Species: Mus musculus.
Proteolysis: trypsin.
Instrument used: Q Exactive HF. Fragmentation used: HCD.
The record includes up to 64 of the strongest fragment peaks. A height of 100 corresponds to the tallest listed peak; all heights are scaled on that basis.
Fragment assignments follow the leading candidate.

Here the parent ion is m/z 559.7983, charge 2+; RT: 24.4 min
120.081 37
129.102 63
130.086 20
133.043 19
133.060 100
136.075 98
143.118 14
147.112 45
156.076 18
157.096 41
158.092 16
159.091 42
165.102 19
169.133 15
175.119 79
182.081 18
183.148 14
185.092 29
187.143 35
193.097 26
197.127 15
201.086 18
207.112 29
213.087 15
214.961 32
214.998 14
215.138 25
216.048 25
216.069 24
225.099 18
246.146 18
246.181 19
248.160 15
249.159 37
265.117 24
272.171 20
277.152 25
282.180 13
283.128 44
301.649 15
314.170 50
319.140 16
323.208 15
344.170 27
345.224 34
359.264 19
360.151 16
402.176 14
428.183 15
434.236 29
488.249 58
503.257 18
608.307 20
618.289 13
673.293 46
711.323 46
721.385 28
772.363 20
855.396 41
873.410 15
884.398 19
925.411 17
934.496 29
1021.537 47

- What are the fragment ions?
  y1 +K 147.112, y2 +T 248.160, y5 +TC[Carbamidomethyl]V 608.307, y6 +L 721.385, y9 +GGV 934.496, y10 +S 1021.537, b2 +PS 185.092, b8 772.363, y1-H2O 129.102, y1-NH3 130.086, a2 157.096, imm(C(cam)) 133.043

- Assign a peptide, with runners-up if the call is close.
  PSGGVLTC[Carbamidomethyl]VTK
Match confidence: 0.99
Other possibilities: none